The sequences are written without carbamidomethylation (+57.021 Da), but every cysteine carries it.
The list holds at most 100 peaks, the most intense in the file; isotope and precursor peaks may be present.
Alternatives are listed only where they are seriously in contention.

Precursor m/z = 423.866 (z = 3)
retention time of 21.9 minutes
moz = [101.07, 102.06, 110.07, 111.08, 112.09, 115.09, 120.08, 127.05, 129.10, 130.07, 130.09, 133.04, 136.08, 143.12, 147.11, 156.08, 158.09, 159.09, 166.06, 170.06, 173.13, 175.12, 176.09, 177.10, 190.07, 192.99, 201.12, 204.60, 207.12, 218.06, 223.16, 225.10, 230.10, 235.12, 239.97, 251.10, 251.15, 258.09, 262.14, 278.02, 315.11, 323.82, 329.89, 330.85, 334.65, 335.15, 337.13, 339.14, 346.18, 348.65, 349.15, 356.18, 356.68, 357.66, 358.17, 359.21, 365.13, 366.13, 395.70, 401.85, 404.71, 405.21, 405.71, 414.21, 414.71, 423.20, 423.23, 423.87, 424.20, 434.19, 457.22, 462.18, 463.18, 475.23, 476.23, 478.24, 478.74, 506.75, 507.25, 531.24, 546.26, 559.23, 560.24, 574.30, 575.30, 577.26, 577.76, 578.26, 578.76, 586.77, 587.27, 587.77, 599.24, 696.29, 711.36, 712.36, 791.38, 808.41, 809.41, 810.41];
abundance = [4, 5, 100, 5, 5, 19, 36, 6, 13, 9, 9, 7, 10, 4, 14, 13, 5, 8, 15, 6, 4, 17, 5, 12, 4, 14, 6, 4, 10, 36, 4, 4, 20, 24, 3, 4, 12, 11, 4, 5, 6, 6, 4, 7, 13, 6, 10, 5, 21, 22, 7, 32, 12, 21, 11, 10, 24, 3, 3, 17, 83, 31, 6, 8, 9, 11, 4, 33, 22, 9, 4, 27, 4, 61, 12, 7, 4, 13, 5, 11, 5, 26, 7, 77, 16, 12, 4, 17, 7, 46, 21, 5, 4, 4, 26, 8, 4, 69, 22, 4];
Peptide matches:
1) PCGFPHVENGR, probability 99%
Calculated mass: 1268.5720 Da
Intensity explained: 75%
Organism: Homo sapiens
Residues whose order the peaks leave open: N9-G10
Annotated peaks:
102.06,immonium E
110.07,immonium H
111.08,immonium H isotope
112.09,immonium R-NH3
120.08,immonium F
133.04,immonium C(cam)
158.09,y1-NH3
175.12,y1
190.07,int. CG-CO
207.12,int. PH-CO
218.06,int. CG
230.10,a2
235.12,int. PH
258.09,b2
315.11,b3
346.18,y3
348.65,b6 2+
349.15,b6 2+ isotope
356.18,y6 2+
356.68,y6 2+ isotope
365.13,int. CGF
366.13,int. CGF isotope
395.70,y7-H2O 2+
404.71,y7 2+
405.21,y7 2+ isotope
405.71,y7 2+ 2nd isotope
423.87,precursor 3+
424.20,precursor 3+ isotope
434.19,a4
457.22,y4-H2O
462.18,b4
463.18,b4 isotope
475.23,y4
476.23,y4 isotope
478.24,y8 2+
478.74,y8 2+ isotope
506.75,y9 2+
507.25,y9 2+ isotope
531.24,a5
559.23,b5
560.24,b5 isotope
574.30,y5
575.30,y5 isotope
578.26,y10-NH3 2+
578.76,y10-NH3 2+ isotope
586.77,y10 2+
587.27,y10 2+ isotope
587.77,y10 2+ 2nd isotope
696.29,b6
711.36,y6
712.36,y6 isotope
791.38,y7-NH3
808.41,y7
809.41,y7 isotope
810.41,y7 2nd isotope

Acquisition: The biological material was derived from Homo sapiens. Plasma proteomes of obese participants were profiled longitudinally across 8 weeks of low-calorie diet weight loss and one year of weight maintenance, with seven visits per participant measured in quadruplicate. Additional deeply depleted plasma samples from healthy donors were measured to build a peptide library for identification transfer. Sample details: material: blood plasma. Protease: trypsin. Fragmentation was done with HCD.